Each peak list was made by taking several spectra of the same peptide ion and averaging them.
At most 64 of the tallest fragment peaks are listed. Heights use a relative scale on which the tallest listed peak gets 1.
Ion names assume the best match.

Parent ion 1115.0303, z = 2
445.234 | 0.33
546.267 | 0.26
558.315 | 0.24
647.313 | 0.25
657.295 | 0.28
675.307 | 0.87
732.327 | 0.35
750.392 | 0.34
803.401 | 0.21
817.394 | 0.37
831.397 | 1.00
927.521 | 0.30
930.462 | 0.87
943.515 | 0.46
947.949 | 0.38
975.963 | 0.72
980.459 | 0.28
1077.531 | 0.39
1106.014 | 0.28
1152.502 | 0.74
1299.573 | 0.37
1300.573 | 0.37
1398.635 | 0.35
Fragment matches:
445.234: y5
558.315: y6
817.394: y9
980.459: y10
1152.502: y12
1299.573: y13
1398.635: y14
975.963: y20 2+
546.267: b5
675.307: b6
732.327: b7
831.397: b8
930.462: b9
1077.531: b10
657.295: b6-H2O
647.313: a6
803.401: a8
1106.014: p-H2O 2+
1300.573: y13 13C
Candidates:
#1 MFGPLEGVVFGDYGSDLGSGPK (firm, 99%)
Formula: C101H149N23O32S; Bond coverage: 11 of 21; Order not shown by the fragments: M1-F2, G3-L5, G11-D12, G14-D16, G18-K22

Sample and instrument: The origin of the sample is Zea mays. The spectra were recorded with CID fragmentation.